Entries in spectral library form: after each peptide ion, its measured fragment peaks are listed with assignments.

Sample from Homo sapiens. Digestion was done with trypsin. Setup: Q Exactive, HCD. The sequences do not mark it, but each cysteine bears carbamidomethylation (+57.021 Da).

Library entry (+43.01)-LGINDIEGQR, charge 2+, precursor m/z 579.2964
831.391 100 y7
129.102 69 a1
1001.497 54 y9
214.118 36 b2
157.096 35 b1
557.794 35
602.323 34 y5
360.198 34 y3
489.240 32 y4
175.118 28 y1
717.349 27 y6
143.117 26 internal-GI-CO
299.207 20 a3
327.201 16 b3
171.112 13 internal-GI
814.367 13 y7-NH3
230.076 12 internal-ND
110.071 9
343.162 9 internal-IND
400.180 8 internal-GIND
984.467 7 y9-NH3
186.086 6 internal-GQ
326.140 6
136.075 5
472.740 5 y8^2
549.279 5
472.206 5
158.091 5 y1-NH3
944.476 5 y8
501.252 5 y9^2
225.849 5
120.080 5
570.298 5
201.123 5 internal-DI-CO
556.271 5 b5
842.356 4
187.144 4
513.261 4
285.157 4 internal-GIN
228.133 4 internal-IN
115.087 4
116.070 4
202.082 3 internal-ND-CO
286.150 3 y2-NH3
297.118 3
269.124 3
112.087 3 imm. R-NH3
129.066 3
226.118 3
183.112 3
669.356 3 b6
310.176 3
562.276 3
471.230 3 y4-H2O
398.238 3
147.112 3
111.279 3
256.201 3
283.139 2
169.096 2
184.071 2
303.177 2 y2
437.176 2
416.203 2 y7^2
325.156 2
496.241 2
468.246 2
284.196 2
282.180 2
169.060 2
141.066 2
813.387 2 y7-H2O
197.128 2
211.179 2
115.021 2
225.818 2
130.086 2
160.042 2
183.148 2
227.102 2
243.135 2 internal-IE
383.155 2
297.153 2
397.209 2
1001.769 2
654.333 2
299.247 2
831.235 2
492.742 2 y9-NH3^2
239.174 2
181.095 2
141.101 2
214.092 2
489.150 2
795.398 1
927.450 1 y8-NH3
229.115 1 internal-DI
700.326 1 y6-NH3
539.250 1
111.390 1
Estimated probability: 0.85

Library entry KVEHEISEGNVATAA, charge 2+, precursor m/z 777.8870
110.071 100 imm. H
129.102 78
562.270 77 b10^2
173.091 73 internal-AT
1123.530 61 b10
267.108 58 internal-EH
145.097 57 internal-AT-CO
611.805 46 b11^2
697.847 44 b13^2
736.397 40 b6
724.360 39 b14-H2O^2
161.091 38 y2
647.323 34 b12^2
733.364 34 b14^2
222.148 34
296.185 33
623.312 28 b5
1222.600 27 b11
239.175 27
768.883 26 parent-H2O^2
147.112 25
1293.640 25 b12
396.150 25 internal-EHE
559.294 24
597.804 23
402.258 23
249.097 23 internal-EH-H2O
1194.565 23
689.340 22 b13-NH3^2
262.139 21 y3
130.086 20
226.118 20
494.270 19 b4
217.081 19 internal-SE
218.149 19
155.081 18 internal-AT-H2O
615.289 18
688.840 18 b13-H2O^2
155.117 17
1009.490 17 b9
603.295 16 b11-NH3^2
267.166 16
553.761 16 b10-NH3^2
314.196 16
952.469 15 b8
752.348 13
509.235 13 internal-EHEI
172.071 13 internal-GN
589.296 12
881.390 12
239.113 12 internal-EH-CO
221.102 12
602.796 12 b11-H2O^2
823.429 12 b7
349.189 12
505.258 11
768.383 11
386.154 11
548.273 11
186.123 10
275.125 10
995.460 10
478.232 10
708.406 10 a6
388.145 10 internal-SEGN
189.086 10 internal-SE-CO
1106.513 10 b10-NH3
380.137 10
333.175 10 y4
487.208 10
994.471 9
553.264 9 b10-H2O^2
380.192 9 internal-HEI
1105.511 9
315.161 9
767.881 9
378.139 9 internal-EHE-H2O
274.103 9 internal-SEG
404.165 9
977.420 8
779.914 8
1204.585 8 b11-H2O
394.170 8
624.325 8
183.113 8
430.252 8
938.478 8
357.212 8 b3
523.208 8
680.331 8
846.375 7
491.222 7
127.086 7
175.118 7
362.180 7 internal-HEI-H2O
580.274 7
495.203 7
254.149 7
225.837 7
366.178 7 internal-VEH
Estimated probability: 0.99

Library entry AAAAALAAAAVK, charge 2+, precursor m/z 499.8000
627.355 100
188.070 68
373.186 62
143.081 52 b2
169.097 46
795.443 46
214.118 43 b3
205.096 41
599.360 34
115.086 32 a2
141.102 27
556.318 23
159.091 23
285.155 23 b4
714.448 20 y8
530.328 20 y6
767.449 20
643.410 17 y7
528.324 13
785.485 13 y9
276.133 12
856.520 11 y10
469.275 11 b6
356.191 10 b5
225.170 9
110.071 9
398.236 9
146.060 9
455.271 8
257.160 8 a4
156.076 8
538.308 8
459.291 8 y5
147.112 7 y1
583.330 7
362.708 7
327.201 7 internal-AAAL
314.182 7
256.165 6 internal-AAL
555.333 6
129.102 5 y1-H2O
512.295 5
511.298 5
185.128 5
217.133 5
317.218 5 y3
385.220 5
240.132 4
246.180 4 y2
540.311 4 b7
388.253 4 y4
120.080 4
428.764 4 y10^2
225.838 4
341.228 4
353.218 4
328.198 4 a5
387.164 4
539.301 4
582.334 4
157.133 3
253.165 3
136.076 3
269.658 3
130.086 3 y1-NH3
611.350 3 b8
441.280 3 a6
753.365 3
211.144 3
112.087 3
491.265 3
305.175 3
282.181 3
610.333 3
370.243 3 y4-H2O
264.666 3
424.255 3
495.281 2
521.281 2
132.080 2
484.296 2
255.660 2
750.422 2
242.113 2
270.193 2
299.208 2 y3-H2O
384.226 2
278.662 2
438.244 2
183.149 2
311.169 2
169.078 2
609.348 2
313.231 2
724.414 2
157.109 2
153.065 2
130.065 2
283.203 2
245.128 2
Estimated probability: 0.99